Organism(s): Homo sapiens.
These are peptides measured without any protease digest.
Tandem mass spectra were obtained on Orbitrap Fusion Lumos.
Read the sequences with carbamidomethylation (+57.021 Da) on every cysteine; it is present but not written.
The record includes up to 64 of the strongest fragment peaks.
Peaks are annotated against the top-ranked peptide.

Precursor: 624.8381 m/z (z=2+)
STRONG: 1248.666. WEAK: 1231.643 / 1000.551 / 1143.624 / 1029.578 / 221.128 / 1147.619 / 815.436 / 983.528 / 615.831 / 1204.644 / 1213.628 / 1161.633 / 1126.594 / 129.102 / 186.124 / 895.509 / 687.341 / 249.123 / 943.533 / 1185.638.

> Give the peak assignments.
221.128 is a2, 249.123 is b2, 615.831 is precursor-H2O^2, 687.341 is y7, 815.436 is y8, 943.533 is y9, 983.528 is y10-NH3, 1000.551 is y10, 1029.578 is b10, 1126.594 is b11-NH3, 1143.624 is b11, 1147.619 is y11, 1248.666 is precursor

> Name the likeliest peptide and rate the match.
TFGKKKGPNANS (very strong)

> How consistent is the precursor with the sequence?
The computed m/z is 624.8384; the error is therefore -0.5 ppm.

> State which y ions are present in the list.
y7, y8, y9, y10 and y11.

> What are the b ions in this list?
b2, b10 and b11.